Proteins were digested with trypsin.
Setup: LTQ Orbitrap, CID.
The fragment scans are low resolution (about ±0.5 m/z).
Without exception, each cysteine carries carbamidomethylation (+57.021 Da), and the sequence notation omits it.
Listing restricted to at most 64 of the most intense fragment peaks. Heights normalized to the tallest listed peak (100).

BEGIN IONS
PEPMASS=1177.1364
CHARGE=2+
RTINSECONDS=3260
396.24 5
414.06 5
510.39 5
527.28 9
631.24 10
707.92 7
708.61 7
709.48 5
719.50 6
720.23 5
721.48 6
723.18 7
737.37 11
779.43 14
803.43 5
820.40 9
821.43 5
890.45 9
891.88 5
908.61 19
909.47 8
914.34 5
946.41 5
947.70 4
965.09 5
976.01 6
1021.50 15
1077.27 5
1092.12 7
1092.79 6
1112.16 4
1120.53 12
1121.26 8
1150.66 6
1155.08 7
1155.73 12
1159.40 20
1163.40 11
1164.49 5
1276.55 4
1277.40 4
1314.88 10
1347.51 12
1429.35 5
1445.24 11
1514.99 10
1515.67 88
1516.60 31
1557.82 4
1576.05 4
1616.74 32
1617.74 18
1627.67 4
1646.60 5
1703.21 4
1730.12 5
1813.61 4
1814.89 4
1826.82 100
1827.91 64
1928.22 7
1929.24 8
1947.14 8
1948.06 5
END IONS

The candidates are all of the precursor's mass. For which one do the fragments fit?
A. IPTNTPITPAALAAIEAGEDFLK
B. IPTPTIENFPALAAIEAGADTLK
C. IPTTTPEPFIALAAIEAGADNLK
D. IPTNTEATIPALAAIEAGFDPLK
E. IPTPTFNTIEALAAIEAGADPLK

Answer: A, IPTNTPITPAALAAIEAGEDFLK. Matched b and y ions by option: 21 for A, 3 for B, 3 for C, 6 for D and 3 for E.

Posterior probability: 0.99
Peak identities: 779.43 y7; 908.61 y8; 1021.50 y9; 1163.40 y11; 1276.55 y12; 1347.51 y13; 1515.67 y15; 1616.74 y16; 1826.82 y18; 1120.53 y22^2+; 527.28 b5; 737.37 b7; 1947.14 b20; 890.45 y8-H2O; 510.39 b5-NH3; 719.50 b7-H2O; 720.23 b7-NH3; 820.40 b8-H2O; 1314.88 b14-H2O; 1557.82 b16-NH3; 1814.89 b19-NH3; 909.47 y8 M+1; 1164.49 y11 M+1; 1516.60 y15 M+1; 1617.74 y16 M+1; 1827.91 y18 M+1; 1948.06 b20 M+1